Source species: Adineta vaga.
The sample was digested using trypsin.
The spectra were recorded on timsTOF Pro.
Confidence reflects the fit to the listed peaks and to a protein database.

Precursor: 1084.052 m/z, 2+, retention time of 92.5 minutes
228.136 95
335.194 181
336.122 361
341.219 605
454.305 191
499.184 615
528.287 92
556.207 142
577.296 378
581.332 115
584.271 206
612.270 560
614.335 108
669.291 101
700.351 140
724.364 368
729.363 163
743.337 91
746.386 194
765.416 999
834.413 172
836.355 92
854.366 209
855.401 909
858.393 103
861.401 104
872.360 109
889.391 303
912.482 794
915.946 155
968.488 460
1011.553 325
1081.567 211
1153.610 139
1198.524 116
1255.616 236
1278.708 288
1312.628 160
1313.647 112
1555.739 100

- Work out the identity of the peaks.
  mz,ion
335.194,y3
581.332,y5
765.416,y7
912.482,y8
1011.553,y9
1278.708,y12
228.136,b2
341.219,b3
454.305,b4
614.335,b5
729.363,b6
889.391,b7
1255.616,b11
872.360,b7-NH3
861.401,a7

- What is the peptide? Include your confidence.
  NLLLC(cam)DC(cam)PGLVFPSFVSTK - 0.99
Probable co-eluting peptide: DGYYIGGQC(cam)AIIMFDVTSR [z=2] - b3 336.122, b4 499.184, y5 577.296, b5 612.270, b6 669.291, y6 724.364, b8 854.366, y7 855.401, y8 968.488, y9 1081.567, b11 1198.524